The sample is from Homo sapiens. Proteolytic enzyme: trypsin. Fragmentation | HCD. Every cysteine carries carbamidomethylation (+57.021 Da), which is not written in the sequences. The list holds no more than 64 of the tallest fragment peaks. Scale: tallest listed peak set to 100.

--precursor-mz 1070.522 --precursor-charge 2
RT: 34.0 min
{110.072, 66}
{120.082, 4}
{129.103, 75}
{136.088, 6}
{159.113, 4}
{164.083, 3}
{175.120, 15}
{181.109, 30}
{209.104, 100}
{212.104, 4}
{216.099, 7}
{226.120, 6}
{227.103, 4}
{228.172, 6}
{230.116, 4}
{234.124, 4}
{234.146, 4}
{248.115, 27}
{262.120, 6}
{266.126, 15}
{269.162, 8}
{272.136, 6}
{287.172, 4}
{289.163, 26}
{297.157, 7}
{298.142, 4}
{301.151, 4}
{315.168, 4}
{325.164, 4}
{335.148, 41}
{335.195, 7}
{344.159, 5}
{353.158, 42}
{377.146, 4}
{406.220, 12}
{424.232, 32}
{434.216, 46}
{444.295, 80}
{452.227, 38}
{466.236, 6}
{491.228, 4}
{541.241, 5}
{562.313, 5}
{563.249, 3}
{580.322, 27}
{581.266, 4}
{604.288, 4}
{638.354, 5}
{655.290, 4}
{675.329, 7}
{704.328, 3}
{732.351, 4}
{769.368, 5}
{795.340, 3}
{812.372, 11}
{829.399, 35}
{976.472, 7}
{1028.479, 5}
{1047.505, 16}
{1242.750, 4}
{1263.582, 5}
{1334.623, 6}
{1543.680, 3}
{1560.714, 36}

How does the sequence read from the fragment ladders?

From precursor m/z 1070.522 and charge 2+, the neutral mass comes to 2139.029 Da.

y ladder from the C-terminus, baseline water + proton = 19.018:
y1 175.120: +156.102 = R
y2 289.163: +114.043 = N
y4 604.288: +315.125 = perhaps E + W (order unknown)
y5 675.329: +71.041 = A
y6 732.351: +57.022 = G
y7 829.399: +97.048 = P
y8 976.472: +147.073 = F
y9 1047.505: +71.033 = A
y11 1263.582: +216.077 = perhaps D + T, or E + S (order unknown)
y12 1334.623: +71.041 = A
y14 1560.714: +226.091 = perhaps E + P (order unknown)
MH+ - last y ion: 579.32 = a stretch of undetermined residues

The b series goes from the N-terminus, and its starting value is a proton (1.007):
b2 209.104: +208.097 = perhaps A + H (order unknown)
b3 266.126: +57.022 = G
b4 353.158: +87.032 = S
b5 452.227: +99.069 = V
b6 580.322: +128.095 = K

Combined: [208.097]GSVK[226.091]A[216.077]AFPGA[315.125]NR. These steps give only the mass of each gap.

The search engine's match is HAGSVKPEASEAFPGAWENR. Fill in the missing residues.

208.097 Da is HA, whose residues add up to 208.096.
226.091 Da is PE, whose residues add up to 226.095.
216.077 Da is SE, whose residues add up to 216.075.
315.125 Da is WE, whose residues add up to 315.122.
Its calculated mass is 2139.013 Da, and the precursor gives 2139.029.

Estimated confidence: probable
Annotated peaks: y1 at 175.120, y2 at 289.163, y4 at 604.288, y5 at 675.329, y6 at 732.351, y7 at 829.399, y8 at 976.472, y9 at 1047.505, y11 at 1263.582, y12 at 1334.623, y14 at 1560.714, b2 at 209.104, b3 at 266.126, b4 at 353.158, b5 at 452.227, b6 at 580.322, y2-NH3 at 272.136, y7-NH3 at 812.372, y14-NH3 at 1543.680, b3-H2O at 248.115, b4-H2O at 335.148, b5-H2O at 434.216, b6-H2O at 562.313, a2 at 181.109, a4 at 325.164, a5 at 424.232, internal AGS at 216.099, internal PGA at 226.120, internal PE at 227.103, internal VK at 228.172, internal PEA at 298.142, internal AGSV at 315.168, internal PGAWE at 541.241, internal PGAWEN at 655.290, imm. H at 110.072, imm. F at 120.082